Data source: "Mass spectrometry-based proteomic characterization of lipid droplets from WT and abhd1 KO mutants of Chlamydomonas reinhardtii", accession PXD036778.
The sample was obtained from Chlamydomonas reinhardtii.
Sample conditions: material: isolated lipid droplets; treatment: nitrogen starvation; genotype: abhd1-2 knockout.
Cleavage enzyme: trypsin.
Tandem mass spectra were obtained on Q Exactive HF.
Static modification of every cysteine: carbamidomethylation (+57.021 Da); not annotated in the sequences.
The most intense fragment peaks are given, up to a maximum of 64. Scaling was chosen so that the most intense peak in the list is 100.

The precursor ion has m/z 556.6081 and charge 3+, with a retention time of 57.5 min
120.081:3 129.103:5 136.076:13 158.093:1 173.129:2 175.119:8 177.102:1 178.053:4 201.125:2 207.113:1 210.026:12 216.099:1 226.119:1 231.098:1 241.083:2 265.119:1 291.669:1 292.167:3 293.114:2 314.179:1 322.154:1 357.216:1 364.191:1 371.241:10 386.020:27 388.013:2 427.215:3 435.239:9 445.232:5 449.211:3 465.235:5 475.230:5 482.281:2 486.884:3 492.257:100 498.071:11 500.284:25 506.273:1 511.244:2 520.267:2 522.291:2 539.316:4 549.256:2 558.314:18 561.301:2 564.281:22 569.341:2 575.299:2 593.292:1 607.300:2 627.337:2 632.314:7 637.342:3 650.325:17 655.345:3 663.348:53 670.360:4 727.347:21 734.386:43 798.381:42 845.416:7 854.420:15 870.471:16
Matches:
  YKTVYSQAYELM(+15.99)R: 99%
Mods: oxidation on M12; Bonds covered: 8 of 12; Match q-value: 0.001; Protein match: SAM domain-containing protein (CHLRE_10g419950v5, A0A2K3D937); Position in protein: 360-372; Neutral mass: 1666.802 Da; Order taken from the database: Y1-K2, T3-Y5, S6-Q7
Ions assigned: 663.348 (y5-CH4SO), 734.386 (y6-CH4SO), 798.381 (y6), 500.284 (y4-CH4SO), 564.281 (y4), 727.347 (y5), 136.076 (immonium Y), 371.241 (y3-CH4SO), 435.239 (y3), 175.119 (y1), 655.345 (b5), 292.167 (b2), 322.154 (y2), 158.093 (y1-NH3)